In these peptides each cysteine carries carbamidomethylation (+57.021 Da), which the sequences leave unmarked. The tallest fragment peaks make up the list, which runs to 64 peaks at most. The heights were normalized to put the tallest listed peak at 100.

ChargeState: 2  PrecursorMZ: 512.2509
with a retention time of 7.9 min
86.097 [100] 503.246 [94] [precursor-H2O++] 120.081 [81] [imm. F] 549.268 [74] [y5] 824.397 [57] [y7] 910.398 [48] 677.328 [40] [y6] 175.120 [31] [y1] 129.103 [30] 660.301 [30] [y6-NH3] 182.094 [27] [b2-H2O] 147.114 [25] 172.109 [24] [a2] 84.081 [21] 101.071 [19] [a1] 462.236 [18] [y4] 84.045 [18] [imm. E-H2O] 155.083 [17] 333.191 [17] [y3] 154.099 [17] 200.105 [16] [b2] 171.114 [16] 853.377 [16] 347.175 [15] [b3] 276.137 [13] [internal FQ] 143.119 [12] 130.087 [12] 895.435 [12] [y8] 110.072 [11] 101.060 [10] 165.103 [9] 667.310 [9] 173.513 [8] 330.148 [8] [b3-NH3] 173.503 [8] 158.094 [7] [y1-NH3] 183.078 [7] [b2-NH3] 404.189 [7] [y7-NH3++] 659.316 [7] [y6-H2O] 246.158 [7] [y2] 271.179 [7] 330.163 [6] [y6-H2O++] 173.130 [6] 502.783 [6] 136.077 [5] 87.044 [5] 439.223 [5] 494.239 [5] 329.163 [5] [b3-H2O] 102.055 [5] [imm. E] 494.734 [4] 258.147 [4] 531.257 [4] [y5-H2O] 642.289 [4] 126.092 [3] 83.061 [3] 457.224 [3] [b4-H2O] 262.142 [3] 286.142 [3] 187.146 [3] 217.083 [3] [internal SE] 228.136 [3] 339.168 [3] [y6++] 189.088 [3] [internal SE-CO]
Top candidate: QAFQSESAR [firm]
Mods: none
Calculated mass: 1022.4781 Da
Precursor error: +8.9 ppm
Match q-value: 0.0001
From protein: Putative proline--tRNA ligase YHR020W (YHR020W, P38708)
Position in protein: 76-84
Species: Saccharomyces cerevisiae
Order taken from the database: none

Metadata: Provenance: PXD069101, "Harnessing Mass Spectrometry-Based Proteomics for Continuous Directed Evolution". Organism: Saccharomyces cerevisiae. Sample conditions: method: nano C18 LC, Orbitrap Fusion DDA, label-free. Cleaved with trypsin. Peptide fragmentation: HCD.